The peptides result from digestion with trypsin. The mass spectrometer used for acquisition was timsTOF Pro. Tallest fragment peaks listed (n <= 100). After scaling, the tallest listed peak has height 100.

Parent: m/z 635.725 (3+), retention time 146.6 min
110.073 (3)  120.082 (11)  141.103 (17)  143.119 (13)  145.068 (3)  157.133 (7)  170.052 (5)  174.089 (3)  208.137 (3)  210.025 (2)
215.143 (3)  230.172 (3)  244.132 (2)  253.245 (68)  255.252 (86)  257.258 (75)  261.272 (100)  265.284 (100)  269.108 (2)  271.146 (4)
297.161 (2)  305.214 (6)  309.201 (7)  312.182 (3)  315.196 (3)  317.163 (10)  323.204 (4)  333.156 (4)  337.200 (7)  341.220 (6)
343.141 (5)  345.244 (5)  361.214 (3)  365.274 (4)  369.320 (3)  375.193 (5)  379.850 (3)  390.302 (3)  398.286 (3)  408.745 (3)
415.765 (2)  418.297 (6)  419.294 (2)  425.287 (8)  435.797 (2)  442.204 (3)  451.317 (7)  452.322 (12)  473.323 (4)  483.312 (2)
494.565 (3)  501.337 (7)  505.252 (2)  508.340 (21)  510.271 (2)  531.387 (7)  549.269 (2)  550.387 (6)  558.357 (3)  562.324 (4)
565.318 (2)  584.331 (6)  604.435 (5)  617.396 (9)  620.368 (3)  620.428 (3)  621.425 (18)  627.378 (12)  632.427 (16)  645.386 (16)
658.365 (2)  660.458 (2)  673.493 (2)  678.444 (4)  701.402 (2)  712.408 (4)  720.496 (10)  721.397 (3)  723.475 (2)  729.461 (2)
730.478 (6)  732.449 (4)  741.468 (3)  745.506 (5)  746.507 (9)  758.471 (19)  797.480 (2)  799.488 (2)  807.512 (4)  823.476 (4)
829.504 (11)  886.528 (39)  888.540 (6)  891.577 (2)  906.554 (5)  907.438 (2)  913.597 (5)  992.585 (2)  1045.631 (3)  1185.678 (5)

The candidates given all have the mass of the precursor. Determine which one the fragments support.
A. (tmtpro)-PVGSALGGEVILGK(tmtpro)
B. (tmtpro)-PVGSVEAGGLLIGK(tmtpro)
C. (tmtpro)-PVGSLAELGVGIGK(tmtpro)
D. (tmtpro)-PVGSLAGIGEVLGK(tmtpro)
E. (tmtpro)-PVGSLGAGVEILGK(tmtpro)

D; (tmtpro)-PVGSLAGIGEVLGK(tmtpro).

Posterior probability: 99%
Assigned peaks: y1 451.317, y2 508.340, y3 621.425, y4 720.496, y6 906.554, b2 501.337, b3 558.357, b4 645.386, b5 758.471, b6 829.504, b7 886.528, b10 1185.678, y6-H2O 888.540, b4-H2O 627.378, a4 617.396, a5 730.478, whole tag 305.214